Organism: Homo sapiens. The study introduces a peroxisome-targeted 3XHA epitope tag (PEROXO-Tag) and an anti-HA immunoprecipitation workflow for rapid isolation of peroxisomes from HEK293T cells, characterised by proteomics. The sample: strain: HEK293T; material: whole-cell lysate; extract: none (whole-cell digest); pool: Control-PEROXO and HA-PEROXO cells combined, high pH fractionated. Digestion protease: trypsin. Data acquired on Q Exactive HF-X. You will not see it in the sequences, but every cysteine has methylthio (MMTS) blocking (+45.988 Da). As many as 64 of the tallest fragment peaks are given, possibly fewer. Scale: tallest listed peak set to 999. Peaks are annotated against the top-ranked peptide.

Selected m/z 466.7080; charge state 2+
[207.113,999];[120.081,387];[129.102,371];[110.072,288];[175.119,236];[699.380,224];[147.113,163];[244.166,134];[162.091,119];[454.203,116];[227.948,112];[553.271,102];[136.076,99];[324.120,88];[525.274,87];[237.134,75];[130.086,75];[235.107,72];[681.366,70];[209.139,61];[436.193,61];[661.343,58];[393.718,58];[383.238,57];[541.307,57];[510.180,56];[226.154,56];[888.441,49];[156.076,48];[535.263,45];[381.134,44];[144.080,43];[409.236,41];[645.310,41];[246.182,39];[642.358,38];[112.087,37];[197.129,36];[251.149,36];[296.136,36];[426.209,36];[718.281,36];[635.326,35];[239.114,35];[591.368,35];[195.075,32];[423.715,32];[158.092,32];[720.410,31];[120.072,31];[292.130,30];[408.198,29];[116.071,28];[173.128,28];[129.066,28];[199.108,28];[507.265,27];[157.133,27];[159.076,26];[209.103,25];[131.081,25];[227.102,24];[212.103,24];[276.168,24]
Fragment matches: imm. H 110.072 | y1 175.119 | y2 324.120 | y4 510.180 | y3 381.134 | imm. R-NH3 112.087 | b2-H2O 197.129 | y6 718.281 | y1-NH3 158.092
First choice: LTAHEGCR
How sure: probable
Matched intensity: 15%
Bond coverage: 5 of 7
Source protein: Lethal(2) giant larvae protein homolog 1 (LLGL1, Q15334)
Position in protein: 849-856
Protein's organism: Homo sapiens
Precursor neutral mass: 931.401 Da